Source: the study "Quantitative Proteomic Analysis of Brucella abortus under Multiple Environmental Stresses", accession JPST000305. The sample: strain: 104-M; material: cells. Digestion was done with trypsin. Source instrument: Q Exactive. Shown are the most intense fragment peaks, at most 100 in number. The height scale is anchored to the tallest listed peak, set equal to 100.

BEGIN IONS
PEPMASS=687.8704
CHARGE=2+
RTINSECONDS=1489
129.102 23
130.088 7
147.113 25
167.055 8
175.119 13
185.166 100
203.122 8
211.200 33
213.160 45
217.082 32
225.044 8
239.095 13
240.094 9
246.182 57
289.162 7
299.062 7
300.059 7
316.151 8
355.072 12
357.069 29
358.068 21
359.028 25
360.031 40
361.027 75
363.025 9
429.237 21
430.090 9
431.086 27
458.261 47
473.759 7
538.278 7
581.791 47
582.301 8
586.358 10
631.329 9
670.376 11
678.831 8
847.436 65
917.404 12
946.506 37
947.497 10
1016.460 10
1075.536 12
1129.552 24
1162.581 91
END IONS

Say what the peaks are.
147.113: y1, 246.182: y2, 458.261: y4, 586.358: y5, 847.436: y7, 946.506: y8, 473.759: y8++, 538.278: y9++, 1162.581: y10, 581.791: y10++, 631.329: y11++, 213.160: b2, 429.237: b4, 1129.552: b10, 129.102: y1-H2O, 130.088: y1-NH3, 670.376: y6-NH3, 185.166: a2, 217.082: SE internal, 316.151: VSE internal

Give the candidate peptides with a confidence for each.
LVSEVC[Carbamidomethyl]TKPDVK, probability 0.99

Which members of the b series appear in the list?
b2, b4 and b10.

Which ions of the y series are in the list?
y1, y2, y4, y5, y7, y8, y9, y10 and y11.